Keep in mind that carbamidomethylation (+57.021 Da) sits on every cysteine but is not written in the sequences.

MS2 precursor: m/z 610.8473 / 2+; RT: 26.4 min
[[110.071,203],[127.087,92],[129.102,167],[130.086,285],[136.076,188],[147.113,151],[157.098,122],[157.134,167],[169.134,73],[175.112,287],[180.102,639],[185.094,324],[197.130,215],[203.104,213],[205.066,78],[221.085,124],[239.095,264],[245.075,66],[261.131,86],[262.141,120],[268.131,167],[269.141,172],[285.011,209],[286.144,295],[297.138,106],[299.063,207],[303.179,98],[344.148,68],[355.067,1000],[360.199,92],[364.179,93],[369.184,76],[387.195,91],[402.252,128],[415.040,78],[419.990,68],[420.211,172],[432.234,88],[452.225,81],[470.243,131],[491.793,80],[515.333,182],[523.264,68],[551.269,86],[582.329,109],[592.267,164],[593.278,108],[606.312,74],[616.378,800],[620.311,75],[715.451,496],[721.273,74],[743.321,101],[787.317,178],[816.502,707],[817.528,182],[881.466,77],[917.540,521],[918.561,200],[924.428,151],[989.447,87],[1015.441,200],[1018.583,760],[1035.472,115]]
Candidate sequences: {"TTTTTVTLVQR": "99%"}
Chemical formula: C51H93N15O19; Calculated monoisotopic mass: 1219.6772 Da; Explained intensity: 38%; Bonds covered: 8 of 10; Neutral mass: 1219.680 Da; Order taken from the database: Q10-R11
Annotated peaks: 175.112 = a2 | 185.094 = b2-H2O | 203.104 = b2 | 286.144 = b3-H2O | 303.179 = y2 | 387.195 = b4-H2O | 402.252 = y3 | 515.333 = y4 | 616.378 = y5 | 715.451 = y6 | 816.502 = y7 | 917.540 = y8 | 1018.583 = y9

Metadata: Sample conditions: organism: Paraescarpia echinospica with endosymbiont; material: trophosome; setting: deep-sea cold seep. Digestion of the proteins employed trypsin. Spectra from LTQ Orbitrap.